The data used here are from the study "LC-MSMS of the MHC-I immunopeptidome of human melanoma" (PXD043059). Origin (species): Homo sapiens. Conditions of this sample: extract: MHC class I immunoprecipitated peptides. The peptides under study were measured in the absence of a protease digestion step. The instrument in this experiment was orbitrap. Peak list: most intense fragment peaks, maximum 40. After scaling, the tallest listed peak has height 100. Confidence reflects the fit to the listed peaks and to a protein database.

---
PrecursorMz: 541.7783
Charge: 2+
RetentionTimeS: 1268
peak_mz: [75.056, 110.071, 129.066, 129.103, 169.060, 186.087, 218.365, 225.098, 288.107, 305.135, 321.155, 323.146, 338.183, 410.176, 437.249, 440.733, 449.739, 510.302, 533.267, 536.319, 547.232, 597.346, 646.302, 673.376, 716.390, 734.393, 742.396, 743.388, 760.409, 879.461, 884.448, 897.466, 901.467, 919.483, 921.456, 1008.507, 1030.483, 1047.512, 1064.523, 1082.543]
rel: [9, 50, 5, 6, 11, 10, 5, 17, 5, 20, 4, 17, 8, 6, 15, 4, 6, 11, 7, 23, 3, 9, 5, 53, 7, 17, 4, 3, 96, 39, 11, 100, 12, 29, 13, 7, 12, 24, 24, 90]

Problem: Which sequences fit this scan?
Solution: GQHSHVVRY (confidence 0.99)

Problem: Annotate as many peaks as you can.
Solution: y2 (338.183), y3 (437.249), y4 (536.319), y5 (673.376), y6 (760.409), y7 (897.466), b2 (186.087), b3 (323.146), b4 (410.176), b5 (547.232), b6 (646.302), b8 (901.467), y2-NH3 (321.155), y6-H2O (742.396), y6-NH3 (743.388), y7-H2O (879.461), y8-NH3 (1008.507), b2-NH3 (169.060), b3-H2O (305.135), b8-NH3 (884.448), parent-NH3^2+ (533.267), parent (1082.543), internal-HS (225.098), imm H (110.071)

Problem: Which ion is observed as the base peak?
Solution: Assignment for m/z 897.466: y7, i.e. the last 7 residues (HSHVVRY), charge 1+.

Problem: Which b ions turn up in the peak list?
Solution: b2, b3, b4, b5, b6 and b8.

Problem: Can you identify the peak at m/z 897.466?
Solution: What appears at m/z 897.466 is y7, namely the last 7 residues (HSHVVRY), charge 1+.